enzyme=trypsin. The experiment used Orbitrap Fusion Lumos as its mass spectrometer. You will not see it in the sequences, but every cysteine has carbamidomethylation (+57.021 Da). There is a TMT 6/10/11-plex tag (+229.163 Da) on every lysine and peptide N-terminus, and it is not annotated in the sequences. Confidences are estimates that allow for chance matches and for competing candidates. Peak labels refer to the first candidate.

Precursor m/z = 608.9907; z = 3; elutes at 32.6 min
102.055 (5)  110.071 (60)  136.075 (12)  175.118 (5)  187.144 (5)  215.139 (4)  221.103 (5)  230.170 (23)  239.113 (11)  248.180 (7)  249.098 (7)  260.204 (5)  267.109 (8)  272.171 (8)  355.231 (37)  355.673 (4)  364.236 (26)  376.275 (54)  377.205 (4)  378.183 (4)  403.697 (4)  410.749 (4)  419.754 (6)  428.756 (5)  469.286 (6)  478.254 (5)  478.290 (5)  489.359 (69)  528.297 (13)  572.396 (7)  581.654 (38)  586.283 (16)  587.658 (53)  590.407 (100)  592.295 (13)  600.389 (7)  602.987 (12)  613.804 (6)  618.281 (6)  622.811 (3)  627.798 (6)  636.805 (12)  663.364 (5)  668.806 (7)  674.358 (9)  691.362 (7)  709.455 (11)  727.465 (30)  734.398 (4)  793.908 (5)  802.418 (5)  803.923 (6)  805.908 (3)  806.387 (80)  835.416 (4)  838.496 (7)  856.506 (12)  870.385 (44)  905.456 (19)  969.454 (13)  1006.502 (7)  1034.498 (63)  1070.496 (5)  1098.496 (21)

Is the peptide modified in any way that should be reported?
The answer is yes: oxidation on M1.

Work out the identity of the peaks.
376.275 -> y1, 489.359 -> y2, 590.407 -> y3, 727.465 -> y4, 364.236 -> y4++, 856.506 -> y5, 428.756 -> y5++, 478.290 -> y6++, 674.358 -> y9++, 377.205 -> b1, 478.254 -> b2, 592.295 -> b3, 870.385 -> b5, 969.454 -> b6, 1098.496 -> b7, 618.281 -> b8++, 668.806 -> b9++, 572.396 -> y3-H2O, 709.455 -> y4-H2O, 355.231 -> y4-H2O++, 838.496 -> y5-H2O, 419.754 -> y5-H2O++, 469.286 -> y6-H2O++, 528.297 -> b3-CH4SO, 691.362 -> b4-CH4SO, 806.387 -> b5-CH4SO, 905.456 -> b6-CH4SO, 1034.498 -> b7-CH4SO, 1070.496 -> a7, 587.658 -> p-CH4SO+++, 602.987 -> p-H2O+++, 187.144 -> int TI-CO, 215.139 -> int TI, 221.103 -> int HT-H2O, 239.113 -> int HT, 249.098 -> int EH-H2O, 267.109 -> int EH, 102.055 -> immonium E, 110.071 -> immonium H, 136.075 -> immonium Y, 230.170 -> tag ion

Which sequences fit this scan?
1. M[Oxidation]TNYDVEHTIK - 99%

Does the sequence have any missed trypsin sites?
There are none.

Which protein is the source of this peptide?
Annexin (ANXA6, A0ABI7Y8N5), residues 630 to 640.